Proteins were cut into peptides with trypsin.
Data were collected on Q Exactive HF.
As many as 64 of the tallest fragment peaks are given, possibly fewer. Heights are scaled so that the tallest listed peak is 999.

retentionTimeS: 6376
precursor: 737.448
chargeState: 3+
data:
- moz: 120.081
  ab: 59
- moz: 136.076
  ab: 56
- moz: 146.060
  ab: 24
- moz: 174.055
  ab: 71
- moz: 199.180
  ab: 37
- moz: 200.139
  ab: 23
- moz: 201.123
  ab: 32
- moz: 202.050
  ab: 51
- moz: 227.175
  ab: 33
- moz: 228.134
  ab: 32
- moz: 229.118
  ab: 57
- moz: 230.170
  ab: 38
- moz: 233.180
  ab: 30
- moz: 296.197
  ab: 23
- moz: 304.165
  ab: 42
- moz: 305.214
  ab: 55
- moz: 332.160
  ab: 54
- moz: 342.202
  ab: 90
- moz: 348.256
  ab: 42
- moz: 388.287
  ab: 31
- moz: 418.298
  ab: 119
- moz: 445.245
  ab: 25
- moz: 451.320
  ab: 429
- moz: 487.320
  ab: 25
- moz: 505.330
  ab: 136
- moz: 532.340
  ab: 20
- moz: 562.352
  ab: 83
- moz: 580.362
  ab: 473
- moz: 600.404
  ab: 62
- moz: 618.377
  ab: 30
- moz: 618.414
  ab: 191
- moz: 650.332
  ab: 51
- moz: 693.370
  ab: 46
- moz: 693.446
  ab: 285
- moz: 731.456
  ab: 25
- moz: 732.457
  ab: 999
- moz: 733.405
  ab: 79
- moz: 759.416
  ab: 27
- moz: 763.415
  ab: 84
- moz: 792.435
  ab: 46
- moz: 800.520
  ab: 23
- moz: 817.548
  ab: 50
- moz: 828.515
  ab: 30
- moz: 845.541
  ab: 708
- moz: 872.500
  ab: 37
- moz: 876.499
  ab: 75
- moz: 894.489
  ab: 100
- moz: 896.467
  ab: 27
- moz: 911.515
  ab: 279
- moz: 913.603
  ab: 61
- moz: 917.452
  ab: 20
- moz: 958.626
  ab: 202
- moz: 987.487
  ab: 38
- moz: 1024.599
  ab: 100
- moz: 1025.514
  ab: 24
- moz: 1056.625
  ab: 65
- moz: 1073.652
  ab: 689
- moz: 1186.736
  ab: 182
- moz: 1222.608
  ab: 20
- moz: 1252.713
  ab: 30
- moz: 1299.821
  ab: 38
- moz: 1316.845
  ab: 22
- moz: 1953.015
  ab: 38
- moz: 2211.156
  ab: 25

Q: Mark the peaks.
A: 451.32 y1 +K[+304.2071], 580.36 y2 +E, 693.45 y3 +L, 911.52 y4 +W[+31.9898], 1024.60 y5 +I, 1252.71 y7 +DL, 418.30 b1 +[+304.2071]-L, 505.33 b2 +S, 618.41 b3 +L, 732.46 b4 +N, 845.54 b5 +L, 958.63 b6 +L, 1073.65 b7 +D, 1186.74 b8 +L, 1299.82 b9 +I, 562.35 y2-H2O, 894.49 y4-NH3, 487.32 b2-H2O, 600.40 b3-H2O, 828.52 b5-NH3, 1056.63 b7-NH3, 817.55 a5, 199.18 int. LL-CO, 200.14 int. LN-CO, 201.12 int. SL, 227.18 int. LL, 228.13 int. LN, 229.12 int. LD, 304.17 int. IW[+31.9898]-CO, 332.16 int. IW[+31.9898], 342.20 int. LLD, 445.25 int. LIW[+31.9898], 305.21 whole tag

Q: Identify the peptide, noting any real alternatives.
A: [+304.2071]-LSLNLLDLIW[+31.9898]LEK[+304.2071] [0.90]